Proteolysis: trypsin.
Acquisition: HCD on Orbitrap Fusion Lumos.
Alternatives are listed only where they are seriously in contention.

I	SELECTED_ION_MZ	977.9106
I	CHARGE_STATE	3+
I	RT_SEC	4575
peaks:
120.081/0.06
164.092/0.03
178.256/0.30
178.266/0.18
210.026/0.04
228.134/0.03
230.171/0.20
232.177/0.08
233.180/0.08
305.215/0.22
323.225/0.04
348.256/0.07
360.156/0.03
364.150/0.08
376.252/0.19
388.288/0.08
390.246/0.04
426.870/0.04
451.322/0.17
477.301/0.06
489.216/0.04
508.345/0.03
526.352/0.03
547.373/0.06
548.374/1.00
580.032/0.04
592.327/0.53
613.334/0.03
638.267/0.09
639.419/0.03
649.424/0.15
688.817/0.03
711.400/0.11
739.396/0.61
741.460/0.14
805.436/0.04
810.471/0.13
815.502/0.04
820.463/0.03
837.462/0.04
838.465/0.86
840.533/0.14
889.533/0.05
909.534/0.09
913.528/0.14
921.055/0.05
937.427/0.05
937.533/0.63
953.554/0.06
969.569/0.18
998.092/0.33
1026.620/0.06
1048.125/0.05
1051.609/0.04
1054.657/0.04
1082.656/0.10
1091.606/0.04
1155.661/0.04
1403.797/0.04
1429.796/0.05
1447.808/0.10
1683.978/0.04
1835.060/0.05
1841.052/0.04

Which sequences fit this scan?
(+304.21)-ATDFVVPGPGK(+304.21)VEITYTPK(+304.21)
Est. probability: 0.99

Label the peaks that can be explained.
{"451.322": "y1", "548.374": "y2", "649.424": "y3", "913.528": "y5", "1026.620": "y6", "1155.661": "y7", "921.055": "y11²⁺", "998.092": "y13²⁺", "376.252": "b1", "477.301": "b2", "592.327": "b3", "739.396": "b4", "838.465": "b5", "937.533": "b6", "1091.606": "b8", "953.554": "b13²⁺", "820.463": "b5-H2O", "1051.609": "b15-H2O²⁺", "348.256": "a1", "711.400": "a4", "810.471": "a5", "909.534": "a6", "364.150": "int(TDF)", "741.460": "int(PGPGK(+304.21))", "815.502": "int(PGK(+304.21)VE)", "840.533": "int(PGPGK(+304.21)V)", "120.081": "F immonium", "305.215": "tag ion"}